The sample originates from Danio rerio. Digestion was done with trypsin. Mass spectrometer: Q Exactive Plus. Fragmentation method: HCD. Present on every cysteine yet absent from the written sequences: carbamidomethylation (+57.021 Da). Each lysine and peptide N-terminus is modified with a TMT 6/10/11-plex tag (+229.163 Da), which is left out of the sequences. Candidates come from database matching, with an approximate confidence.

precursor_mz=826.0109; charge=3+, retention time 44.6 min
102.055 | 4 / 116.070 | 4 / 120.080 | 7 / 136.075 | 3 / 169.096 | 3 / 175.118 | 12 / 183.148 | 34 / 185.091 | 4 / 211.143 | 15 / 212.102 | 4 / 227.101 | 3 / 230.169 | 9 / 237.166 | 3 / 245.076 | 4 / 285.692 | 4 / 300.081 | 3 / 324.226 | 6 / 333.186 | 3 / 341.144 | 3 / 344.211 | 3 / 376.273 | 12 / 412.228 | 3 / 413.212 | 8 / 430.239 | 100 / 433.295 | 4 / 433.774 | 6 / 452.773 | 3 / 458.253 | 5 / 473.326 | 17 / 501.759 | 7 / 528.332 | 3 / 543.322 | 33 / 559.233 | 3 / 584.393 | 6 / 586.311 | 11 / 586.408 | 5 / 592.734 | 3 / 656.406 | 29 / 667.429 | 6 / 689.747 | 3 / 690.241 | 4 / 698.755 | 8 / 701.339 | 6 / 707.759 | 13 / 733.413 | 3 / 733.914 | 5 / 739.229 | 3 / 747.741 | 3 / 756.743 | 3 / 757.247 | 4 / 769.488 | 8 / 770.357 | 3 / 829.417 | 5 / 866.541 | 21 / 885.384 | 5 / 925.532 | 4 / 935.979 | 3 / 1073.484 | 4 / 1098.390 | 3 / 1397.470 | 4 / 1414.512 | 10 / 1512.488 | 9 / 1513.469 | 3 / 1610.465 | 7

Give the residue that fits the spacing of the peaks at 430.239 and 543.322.
Delta = 113.083; match: leucine or isoleucine (L/I) (residue mass 113.084).

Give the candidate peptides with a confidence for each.
  NNQDS[Phospho]DDS[Phospho]DDDPILIPSAR (prob. 0.99)

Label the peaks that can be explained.
y1 (175.118), internal PI-28 (183.148), internal PS (185.091), internal PI (211.143), tag ion (230.169), internal PIL (324.226), y3 (333.186), b1 (344.211), y4-18 (412.228), y4-17 (413.212), y4 (430.239), y8^2 (433.774), b2 (458.253), y5 (543.322), b3 (586.311), y6 (656.406), b4 (701.339), y7 (769.488), b5-98 (770.357), y8 (866.541), b6-98 (885.384), b7 (1098.390), b10-98 (1397.470), b11-98 (1512.488), b11 (1610.465)